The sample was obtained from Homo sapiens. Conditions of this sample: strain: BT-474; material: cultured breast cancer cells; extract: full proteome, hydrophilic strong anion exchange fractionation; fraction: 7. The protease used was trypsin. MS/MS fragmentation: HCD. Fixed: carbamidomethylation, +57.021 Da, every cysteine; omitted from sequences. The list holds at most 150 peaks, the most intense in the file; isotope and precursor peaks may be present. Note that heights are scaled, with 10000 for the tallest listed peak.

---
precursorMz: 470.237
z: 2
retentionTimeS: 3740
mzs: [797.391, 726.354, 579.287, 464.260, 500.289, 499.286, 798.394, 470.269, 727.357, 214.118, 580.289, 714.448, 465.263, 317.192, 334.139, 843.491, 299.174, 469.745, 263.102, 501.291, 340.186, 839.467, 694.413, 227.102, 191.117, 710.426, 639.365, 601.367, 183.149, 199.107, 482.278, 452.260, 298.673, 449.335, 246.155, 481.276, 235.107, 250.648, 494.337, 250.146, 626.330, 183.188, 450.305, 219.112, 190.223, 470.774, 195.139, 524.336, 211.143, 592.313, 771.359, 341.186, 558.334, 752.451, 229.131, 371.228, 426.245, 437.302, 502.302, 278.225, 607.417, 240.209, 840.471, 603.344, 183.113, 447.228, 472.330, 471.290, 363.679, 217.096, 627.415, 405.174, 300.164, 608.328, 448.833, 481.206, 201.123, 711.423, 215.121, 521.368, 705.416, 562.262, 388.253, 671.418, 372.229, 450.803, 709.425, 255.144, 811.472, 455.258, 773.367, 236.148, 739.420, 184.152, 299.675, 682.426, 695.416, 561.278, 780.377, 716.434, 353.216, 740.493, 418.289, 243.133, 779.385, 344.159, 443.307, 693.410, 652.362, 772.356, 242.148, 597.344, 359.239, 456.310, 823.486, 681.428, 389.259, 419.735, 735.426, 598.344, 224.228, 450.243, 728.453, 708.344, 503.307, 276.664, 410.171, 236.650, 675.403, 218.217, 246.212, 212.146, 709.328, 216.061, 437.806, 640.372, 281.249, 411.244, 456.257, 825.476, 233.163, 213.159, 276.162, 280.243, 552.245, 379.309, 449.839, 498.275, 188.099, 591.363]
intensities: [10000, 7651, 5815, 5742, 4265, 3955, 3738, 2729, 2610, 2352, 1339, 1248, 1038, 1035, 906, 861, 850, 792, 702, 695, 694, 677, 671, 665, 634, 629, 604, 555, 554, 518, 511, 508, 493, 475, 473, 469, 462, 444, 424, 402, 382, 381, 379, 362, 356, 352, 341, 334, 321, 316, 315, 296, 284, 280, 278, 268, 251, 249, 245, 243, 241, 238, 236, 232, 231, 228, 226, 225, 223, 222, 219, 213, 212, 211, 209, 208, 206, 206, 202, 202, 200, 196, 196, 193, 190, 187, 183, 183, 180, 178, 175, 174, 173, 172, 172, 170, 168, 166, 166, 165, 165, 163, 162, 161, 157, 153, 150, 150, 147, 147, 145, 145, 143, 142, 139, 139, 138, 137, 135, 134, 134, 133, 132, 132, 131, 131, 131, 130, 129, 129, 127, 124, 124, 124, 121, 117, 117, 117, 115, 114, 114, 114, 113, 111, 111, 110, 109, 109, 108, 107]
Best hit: [Carbamyl]-VAFDFAAR
Probability correct: 99%
Modified residues: carbamylation on the N-terminus
Molecular formula: C43H62N12O12
Calculated mass: 938.4610 Da
Organism: Homo sapiens
Measured neutral mass: 938.459 Da
Order taken from the database: A7-R8
Fragment annotation: 797.391 y7+, 726.354 y6+, 579.287 y5+, 464.260 y4+, 798.394 y7+ 13C, 727.357 y6+ 13C, 214.118 b2+, 580.289 y5+ 13C, 465.263 y4+ 13C, 317.192 y3+, 334.139 internal-AFD, 263.102 internal-FD, 191.117 internal-AF-CO, 246.155 y2+, 235.107 internal-FD-CO, 219.112 internal-AF, 229.131 y2-NH3+, 363.679 y6++, 405.174 internal-DFAA, 300.164 y3-NH3+, 481.206 internal-AFDF, 215.121 b2+ 13C, 562.262 y5-NH3+, 561.278 y5-H2O+, 779.385 y7-H2O+, 708.344 y6-H2O+, 410.171 internal-FDF, 709.328 y6-NH3+